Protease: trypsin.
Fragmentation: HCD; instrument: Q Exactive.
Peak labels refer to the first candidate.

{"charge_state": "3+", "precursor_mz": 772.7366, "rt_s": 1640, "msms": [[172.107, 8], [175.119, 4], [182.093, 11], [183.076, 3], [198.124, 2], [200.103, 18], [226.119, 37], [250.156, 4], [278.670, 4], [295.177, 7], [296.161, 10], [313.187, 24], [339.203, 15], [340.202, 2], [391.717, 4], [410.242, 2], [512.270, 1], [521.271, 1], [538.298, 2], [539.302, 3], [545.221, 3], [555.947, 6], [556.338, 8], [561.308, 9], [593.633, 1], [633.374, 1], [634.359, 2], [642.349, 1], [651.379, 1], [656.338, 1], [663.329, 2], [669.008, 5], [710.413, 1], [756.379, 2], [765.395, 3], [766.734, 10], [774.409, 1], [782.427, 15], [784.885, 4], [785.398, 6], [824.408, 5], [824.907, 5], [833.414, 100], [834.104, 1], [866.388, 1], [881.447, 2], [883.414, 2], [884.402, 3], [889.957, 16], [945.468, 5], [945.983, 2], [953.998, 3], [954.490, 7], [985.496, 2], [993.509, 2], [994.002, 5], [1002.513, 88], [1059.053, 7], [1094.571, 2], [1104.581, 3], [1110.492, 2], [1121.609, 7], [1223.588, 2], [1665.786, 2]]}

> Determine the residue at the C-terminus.
Residue: arginine (R).

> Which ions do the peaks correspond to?
a2 = 172.107, y1 = 175.119, b2-18 = 182.093, b2-17 = 183.076, int. PQ-28 = 198.124, b2 = 200.103, int. PQ = 226.119, y5^2 = 278.670, b3-18 = 295.177, b3-17 = 296.161, b3 = 313.187, int. LPQ = 339.203, y7^2 = 391.717, b4 = 410.242, b5-17 = 521.271, b5 = 538.298, y5-17 = 539.302, int. PGSSSE = 545.221, y5 = 556.338, y10^2 = 561.308, b6-18 = 633.374, b6-17 = 634.359, b6 = 651.379, y14^2 = 756.379, y7-17 = 765.395, parent-18^3 = 766.734, y7 = 782.427, y15^2 = 784.885, y16-18^2 = 824.408, y16-17^2 = 824.907, y16^2 = 833.414, y17-17^2 = 881.447, y17^2 = 889.957, y18-17^2 = 945.468, y19-18^2 = 993.509, y19-17^2 = 994.002, y19^2 = 1002.513, y20^2 = 1059.053, y21^2 = 1094.571, y10-17 = 1104.581, y10 = 1121.609

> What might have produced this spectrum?
QALPQLPGSSSEPLEPEPGRAR (near certain, 99%)

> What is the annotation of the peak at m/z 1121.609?
Ion: y10. m/z: 1121.609. Corresponds to the last 10 residues (PLEPEPGRAR), charge 1+.

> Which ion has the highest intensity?
The m/z 833.414 peak is y16^2, meaning the last 16 residues (PGSSSEPLEPEPGRAR), charge 2+.

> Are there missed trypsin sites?
Uncut after R20; total 1.